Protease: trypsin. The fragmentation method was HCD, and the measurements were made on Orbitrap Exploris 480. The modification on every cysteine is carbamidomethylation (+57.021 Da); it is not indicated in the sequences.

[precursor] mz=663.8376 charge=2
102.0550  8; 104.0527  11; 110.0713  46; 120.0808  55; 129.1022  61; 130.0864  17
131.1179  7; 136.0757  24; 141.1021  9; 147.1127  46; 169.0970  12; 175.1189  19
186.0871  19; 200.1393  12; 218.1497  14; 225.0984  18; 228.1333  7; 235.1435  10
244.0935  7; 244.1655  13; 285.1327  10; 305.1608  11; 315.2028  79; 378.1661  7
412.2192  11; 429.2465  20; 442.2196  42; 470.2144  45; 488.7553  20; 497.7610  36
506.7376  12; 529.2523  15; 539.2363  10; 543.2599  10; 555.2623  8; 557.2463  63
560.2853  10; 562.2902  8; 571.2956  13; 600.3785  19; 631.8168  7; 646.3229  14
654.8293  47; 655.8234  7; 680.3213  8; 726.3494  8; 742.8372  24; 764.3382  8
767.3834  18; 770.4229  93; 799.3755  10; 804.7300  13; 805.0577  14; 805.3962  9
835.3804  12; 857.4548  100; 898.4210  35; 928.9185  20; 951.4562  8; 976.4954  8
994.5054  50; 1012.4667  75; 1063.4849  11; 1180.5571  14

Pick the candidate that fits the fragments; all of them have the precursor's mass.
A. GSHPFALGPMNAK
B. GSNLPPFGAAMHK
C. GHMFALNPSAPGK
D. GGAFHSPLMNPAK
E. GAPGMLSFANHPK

Chosen: D (GGAFHSPLMNPAK).

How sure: 0.99
Fragment matches:
104.0527: immonium M
110.0713: immonium H
120.0808: immonium F
129.1022: y1-H2O
130.0864: y1-NH3
141.1021: PA-CO internal
147.1127: y1
169.0970: PA internal
186.0871: b3
200.1393: y2-H2O
218.1497: y2
225.0984: HS internal
285.1327: FH internal
315.2028: y3
412.2192: y4-NH3
429.2465: y4
442.2196: a5
470.2144: b5
488.7553: y9-H2O^2+
497.7610: y9^2+
506.7376: b10^2+
529.2523: a6
539.2363: b6-H2O
543.2599: y5-NH3
555.2623: b11^2+
557.2463: b6
560.2853: y5
562.2902: y10-H2O^2+
571.2956: y10^2+
654.8293: prec-H2O^2+
767.3834: b8
770.4229: y7
857.4548: y8
898.4210: b9
976.4954: y9-H2O
994.5054: y9
1012.4667: b10
1180.5571: b12